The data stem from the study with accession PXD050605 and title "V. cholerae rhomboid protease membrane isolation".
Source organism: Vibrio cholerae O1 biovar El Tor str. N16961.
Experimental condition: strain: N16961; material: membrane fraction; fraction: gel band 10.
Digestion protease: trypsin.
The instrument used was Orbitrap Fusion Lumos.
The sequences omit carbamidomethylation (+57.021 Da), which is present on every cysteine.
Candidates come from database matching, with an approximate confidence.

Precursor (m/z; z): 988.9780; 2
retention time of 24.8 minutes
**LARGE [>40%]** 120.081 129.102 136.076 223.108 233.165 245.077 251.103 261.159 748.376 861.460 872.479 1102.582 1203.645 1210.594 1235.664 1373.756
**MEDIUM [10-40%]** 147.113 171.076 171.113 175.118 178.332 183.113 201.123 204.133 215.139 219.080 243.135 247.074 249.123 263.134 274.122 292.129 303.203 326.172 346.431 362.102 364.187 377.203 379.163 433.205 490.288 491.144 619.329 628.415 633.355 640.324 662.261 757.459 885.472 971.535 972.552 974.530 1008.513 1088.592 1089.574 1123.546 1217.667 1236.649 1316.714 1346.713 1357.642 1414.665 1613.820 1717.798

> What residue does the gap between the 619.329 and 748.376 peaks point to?
Difference 129.047, in line with glutamate (E) (residue mass 129.043).

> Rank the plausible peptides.
IFTSNGFSDFLEELTEK, probability 99%

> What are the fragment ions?
immonium F 120.081
y(1)-H2O 129.102
y(1) 147.113
a(2) 233.165
b(2) 261.159
int GFS 292.129
y(3) 377.203
y(4) 490.288
y(5) 619.329
y(6) 748.376
y(7) 861.460
y(8) 1008.513
y(9) 1123.546
y(10) 1210.594
y(11) 1357.642
y(12) 1414.665
Probable second peptide in the scan: SYISYQFNLLDSDKVGK (2+, m/z 989.00): y(2) 204.133, b(2) 251.103, y(3) 303.203, b(3) 364.187, y(6) 633.355, y(10) 1088.592, y(11) 1235.664, y(14) 1613.820